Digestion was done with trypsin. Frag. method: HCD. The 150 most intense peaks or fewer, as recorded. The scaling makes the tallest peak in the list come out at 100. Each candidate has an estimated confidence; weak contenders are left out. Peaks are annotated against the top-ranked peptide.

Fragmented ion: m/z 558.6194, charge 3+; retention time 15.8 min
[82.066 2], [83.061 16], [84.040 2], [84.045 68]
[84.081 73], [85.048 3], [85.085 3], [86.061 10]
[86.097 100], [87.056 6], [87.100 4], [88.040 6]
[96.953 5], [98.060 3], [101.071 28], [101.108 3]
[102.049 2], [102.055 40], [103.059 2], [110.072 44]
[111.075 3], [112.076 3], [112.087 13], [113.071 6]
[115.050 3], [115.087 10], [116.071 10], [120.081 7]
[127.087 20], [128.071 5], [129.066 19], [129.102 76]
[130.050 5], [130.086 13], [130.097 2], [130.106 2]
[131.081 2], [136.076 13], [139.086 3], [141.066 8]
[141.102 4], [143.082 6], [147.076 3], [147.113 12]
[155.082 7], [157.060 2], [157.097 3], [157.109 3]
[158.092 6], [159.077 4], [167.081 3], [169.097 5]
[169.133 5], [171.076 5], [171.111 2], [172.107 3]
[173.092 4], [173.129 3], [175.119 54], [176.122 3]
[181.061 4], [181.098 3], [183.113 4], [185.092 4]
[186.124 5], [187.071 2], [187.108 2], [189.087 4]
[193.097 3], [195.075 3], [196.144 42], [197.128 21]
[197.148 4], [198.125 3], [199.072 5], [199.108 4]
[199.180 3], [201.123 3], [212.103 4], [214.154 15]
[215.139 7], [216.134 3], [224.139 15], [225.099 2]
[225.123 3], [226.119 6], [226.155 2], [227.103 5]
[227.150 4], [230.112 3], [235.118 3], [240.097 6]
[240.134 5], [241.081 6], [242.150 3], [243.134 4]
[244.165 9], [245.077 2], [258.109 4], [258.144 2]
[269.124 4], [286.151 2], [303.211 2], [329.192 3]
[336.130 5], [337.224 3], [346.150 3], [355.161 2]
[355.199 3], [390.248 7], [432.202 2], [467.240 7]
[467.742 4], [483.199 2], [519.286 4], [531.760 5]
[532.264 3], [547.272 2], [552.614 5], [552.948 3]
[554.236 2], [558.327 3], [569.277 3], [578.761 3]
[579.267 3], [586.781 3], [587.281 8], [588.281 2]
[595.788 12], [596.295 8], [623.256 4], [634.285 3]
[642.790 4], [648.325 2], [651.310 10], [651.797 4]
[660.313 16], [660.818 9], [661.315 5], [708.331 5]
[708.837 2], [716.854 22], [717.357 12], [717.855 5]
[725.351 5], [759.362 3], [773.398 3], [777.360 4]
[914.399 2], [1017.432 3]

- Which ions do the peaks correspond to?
  immonium E-18 at 84.045; immonium K-17 at 84.081; immonium E-18 13C at 85.048; immonium K-17 13C at 85.085; immonium L/I at 86.097; immonium L/I 13C at 87.100; a1 at 101.071; immonium K at 101.108; immonium E at 102.055; immonium E 13C at 103.059; immonium R-17 at 112.087; y1-18 at 157.109; y1-17 at 158.092; y1 at 175.119; y1 13C at 176.122; a2 at 214.154; b2-18 at 224.139; b2-17 at 225.123; b2 at 242.150; y2 at 303.211; b3-18 at 337.224; y3 at 390.248; y7(2+) at 467.240; y7(2+) 13C at 467.742; y4 at 519.286; y8(2+) at 531.760; y8(2+) 13C at 532.264; precursor-18(3+) at 552.614; precursor-18(3+) 13C at 552.948; b9-18(2+) at 569.277; y9-18(2+) at 586.781; y9-17(2+) at 587.281; y9(2+) at 595.788; y9(2+) 13C at 596.295; b10-17(2+) at 634.285; y5 at 648.325; y10-18(2+) at 651.310; y10-17(2+) at 651.797; y10(2+) at 660.313; y10(2+) 13C at 660.818; y10(2+) 13C2 at 661.315; y11-17(2+) at 708.331; y11-17(2+) 13C at 708.837; y11(2+) at 716.854; y11(2+) 13C at 717.357; y11(2+) 13C2 at 717.855; y6-18 at 759.362; y12(2+) at 773.398; y6 at 777.360

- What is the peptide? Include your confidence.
  QLLEQEREEESKR
Estimated probability: 99%

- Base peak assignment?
  The peak at m/z 86.097 comes from immonium L/I, that is, the immonium ion of leucine or isoleucine.

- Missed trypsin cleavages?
  The sequence shows 2: after R7 and K12.

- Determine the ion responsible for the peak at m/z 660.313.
  Peak at m/z 660.313, assigned y10(2+): the last 10 residues (EQEREEESKR), charge 2+.

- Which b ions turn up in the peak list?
  b2.